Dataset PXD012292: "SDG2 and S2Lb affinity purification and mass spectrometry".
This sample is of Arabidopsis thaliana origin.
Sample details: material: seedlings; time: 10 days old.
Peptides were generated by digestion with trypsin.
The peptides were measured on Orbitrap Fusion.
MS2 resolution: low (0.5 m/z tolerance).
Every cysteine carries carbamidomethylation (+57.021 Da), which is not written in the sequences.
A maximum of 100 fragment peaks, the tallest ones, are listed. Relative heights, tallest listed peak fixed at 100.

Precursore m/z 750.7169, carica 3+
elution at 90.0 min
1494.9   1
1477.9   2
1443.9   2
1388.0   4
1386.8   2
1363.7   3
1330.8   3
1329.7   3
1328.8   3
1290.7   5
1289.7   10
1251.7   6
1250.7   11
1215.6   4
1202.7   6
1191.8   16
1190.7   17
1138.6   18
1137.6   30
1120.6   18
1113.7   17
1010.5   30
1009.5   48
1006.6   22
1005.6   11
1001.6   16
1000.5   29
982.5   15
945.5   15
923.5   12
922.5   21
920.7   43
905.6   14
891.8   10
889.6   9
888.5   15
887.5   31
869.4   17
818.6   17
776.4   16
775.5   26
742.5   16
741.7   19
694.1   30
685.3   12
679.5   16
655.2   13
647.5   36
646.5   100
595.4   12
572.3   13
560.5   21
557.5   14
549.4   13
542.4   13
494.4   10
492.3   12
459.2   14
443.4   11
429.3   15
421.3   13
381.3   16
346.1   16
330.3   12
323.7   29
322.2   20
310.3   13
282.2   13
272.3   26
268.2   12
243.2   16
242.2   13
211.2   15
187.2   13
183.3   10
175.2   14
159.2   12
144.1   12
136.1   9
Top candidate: VSLELSEEIIQSM(+15.99)EPGAVFR (prob. 99%)
Mods: oxidation on M13; Chemical formula: C98H160N24O34S; Precursor mass error: +1.7 ppm; Explained intensity: 53%; Backbone bonds with an ion: 15 of 19
Labelled peaks:
175.2 y1+
322.2 y2+
421.3 y3+
211.2 y3++
492.3 y4+
549.4 y5+
646.5 y6+
775.5 y7+
922.5 y8+
1009.5 y9+
1137.6 y10+
1250.7 y11+
1363.7 y12+
187.2 b2+
429.3 b4+
542.4 b5+
887.5 b8+
1000.5 b9+
1113.7 b10+
557.5 b10++
1328.8 b12+
560.5 y10-H2O++
282.2 b3-H2O+
869.4 b8-H2O+
159.2 a2+
647.5 y6+ isotope
776.4 y7+ isotope
888.5 b8+ isotope
923.5 y8+ isotope
1001.6 b9+ isotope
1010.5 y9+ isotope
1138.6 y10+ isotope
1251.7 y11+ isotope
1329.7 b12+ isotope